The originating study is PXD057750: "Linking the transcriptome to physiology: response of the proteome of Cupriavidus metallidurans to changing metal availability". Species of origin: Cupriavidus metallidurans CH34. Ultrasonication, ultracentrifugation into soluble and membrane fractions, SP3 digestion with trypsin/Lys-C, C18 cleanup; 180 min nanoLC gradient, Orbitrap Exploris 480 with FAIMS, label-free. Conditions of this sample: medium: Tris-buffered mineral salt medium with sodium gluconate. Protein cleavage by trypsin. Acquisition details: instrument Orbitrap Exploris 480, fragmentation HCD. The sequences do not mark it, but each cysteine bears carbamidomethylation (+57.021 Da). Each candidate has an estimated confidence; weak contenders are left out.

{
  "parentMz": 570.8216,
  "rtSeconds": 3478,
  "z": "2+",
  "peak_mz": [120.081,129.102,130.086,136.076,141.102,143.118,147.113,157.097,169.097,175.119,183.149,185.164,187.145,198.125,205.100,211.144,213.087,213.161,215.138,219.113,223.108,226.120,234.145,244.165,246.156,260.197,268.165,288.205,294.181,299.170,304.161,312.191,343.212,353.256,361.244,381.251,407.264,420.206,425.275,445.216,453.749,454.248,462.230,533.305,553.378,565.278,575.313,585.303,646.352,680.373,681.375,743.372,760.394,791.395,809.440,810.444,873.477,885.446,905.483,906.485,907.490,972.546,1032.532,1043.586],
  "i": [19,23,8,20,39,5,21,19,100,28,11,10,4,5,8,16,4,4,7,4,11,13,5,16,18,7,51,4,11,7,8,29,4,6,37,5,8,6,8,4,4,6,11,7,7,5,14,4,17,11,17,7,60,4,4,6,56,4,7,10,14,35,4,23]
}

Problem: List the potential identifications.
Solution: PAVINAISEAR
How sure: 99%

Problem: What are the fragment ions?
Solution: a2+ = 141.102; b2+ = 169.097; y1+ = 175.119; int. VI-CO = 185.164; int. VI = 213.161; y2+ = 246.156; b3+ = 268.165; int. INA = 299.170; a4+ = 353.256; b4+ = 381.251; y4+ = 462.230; y5+ = 575.313; y6+ = 646.352; y7-NH3+ = 743.372; y7+ = 760.394; y8+ = 873.477; y9+ = 972.546; y10+ = 1043.586